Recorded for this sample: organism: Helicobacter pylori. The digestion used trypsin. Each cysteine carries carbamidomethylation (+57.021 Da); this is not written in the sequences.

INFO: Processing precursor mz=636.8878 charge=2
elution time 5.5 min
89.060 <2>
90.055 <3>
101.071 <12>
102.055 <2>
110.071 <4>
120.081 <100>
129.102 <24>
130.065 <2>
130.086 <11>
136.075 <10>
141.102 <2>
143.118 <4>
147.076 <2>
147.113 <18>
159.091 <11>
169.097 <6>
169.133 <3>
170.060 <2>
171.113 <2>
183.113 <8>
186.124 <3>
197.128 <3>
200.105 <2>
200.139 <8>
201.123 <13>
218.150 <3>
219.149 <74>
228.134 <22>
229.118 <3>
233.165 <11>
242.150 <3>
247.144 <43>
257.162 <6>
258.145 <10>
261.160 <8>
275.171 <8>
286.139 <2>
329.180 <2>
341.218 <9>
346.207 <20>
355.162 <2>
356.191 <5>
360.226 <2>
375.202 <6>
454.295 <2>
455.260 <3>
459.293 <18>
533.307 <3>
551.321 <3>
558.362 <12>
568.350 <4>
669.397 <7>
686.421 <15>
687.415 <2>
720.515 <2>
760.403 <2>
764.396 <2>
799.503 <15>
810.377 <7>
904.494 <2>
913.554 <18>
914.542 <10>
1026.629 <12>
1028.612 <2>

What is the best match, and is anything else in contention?
- VFLNLQVIAQK [0.99]

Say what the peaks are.
101.071 = imm(Q); 120.081 = imm(F); 129.102 = y(1)-H2O; 130.086 = y(1)-NH3; 147.113 = y(1); 200.105 = AQ internal; 200.139 = LN-CO internal; 219.149 = a(2); 228.134 = LN internal; 233.165 = FL-CO internal; 242.150 = LQ internal; 247.144 = b(2); 257.162 = y(2)-H2O; 258.145 = y(2)-NH3; 261.160 = FL internal; 275.171 = y(2); 329.180 = y(3)-NH3; 341.218 = LNL internal; 346.207 = y(3); 356.191 = NLQ internal; 360.226 = b(3); 375.202 = FLN internal; 454.295 = LQVI internal; 455.260 = NLQV internal; 459.293 = y(4); 558.362 = y(5); 669.397 = y(6)-NH3; 686.421 = y(6); 687.415 = y(6) iso1; 799.503 = y(7); 913.554 = y(8); 914.542 = y(8) iso1; 1026.629 = y(9)

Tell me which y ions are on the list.
y1, y2, y3, y4, y5, y6, y7, y8 and y9.

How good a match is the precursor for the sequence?
Error +0.7 ppm vs. calculated m/z 636.8874.

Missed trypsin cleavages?
It has none.

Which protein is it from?
GTPase Era (era, P56059, Helicobacter pylori), residues 270 to 280.